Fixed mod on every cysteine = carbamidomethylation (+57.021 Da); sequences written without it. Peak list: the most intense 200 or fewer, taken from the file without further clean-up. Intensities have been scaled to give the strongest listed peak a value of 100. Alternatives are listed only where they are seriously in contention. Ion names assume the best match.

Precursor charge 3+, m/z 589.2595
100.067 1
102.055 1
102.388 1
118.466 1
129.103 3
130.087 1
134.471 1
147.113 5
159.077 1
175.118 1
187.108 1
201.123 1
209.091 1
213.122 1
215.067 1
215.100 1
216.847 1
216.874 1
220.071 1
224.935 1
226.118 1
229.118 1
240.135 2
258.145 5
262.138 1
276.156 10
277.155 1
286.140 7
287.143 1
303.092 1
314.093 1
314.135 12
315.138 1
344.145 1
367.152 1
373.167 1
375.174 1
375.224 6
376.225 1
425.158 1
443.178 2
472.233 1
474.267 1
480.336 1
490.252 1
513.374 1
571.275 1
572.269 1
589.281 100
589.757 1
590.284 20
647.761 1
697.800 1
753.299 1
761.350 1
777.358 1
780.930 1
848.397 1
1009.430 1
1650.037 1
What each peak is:
- y1, 147.113
- y2, 262.138
- y6, 777.358
- y7, 848.397
- y11²⁺, 647.761
- b3, 373.167
- b4, 472.233
- y1-H2O, 129.103
- y1-NH3, 130.087
- y13-NH3²⁺, 753.299
- b2-H2O, 226.118
- Imm-E, 102.055
Best hit: DKEVSDDEAEEKEDK (very likely)
Explained intensity: 7%
Bonds covered: 6 of 14
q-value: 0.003
From protein: Heat shock protein HSP 90-alpha (HSP90AA1, P07900)
Measured neutral mass: 1764.757 Da
Order not fixed by the main ion series: D1-E3, S5-E8, E10-E13

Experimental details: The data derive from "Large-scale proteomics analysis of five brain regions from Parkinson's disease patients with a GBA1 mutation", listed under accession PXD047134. The sample was prepared from Homo sapiens. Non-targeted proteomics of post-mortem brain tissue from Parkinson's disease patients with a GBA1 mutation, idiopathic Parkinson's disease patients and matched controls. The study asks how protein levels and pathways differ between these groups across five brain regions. The sample: material: brain tissue; clinical group: idiopathic Parkinson's disease. Protein cleavage by trypsin. Spectra were recorded on Q Exactive HF using HCD fragmentation.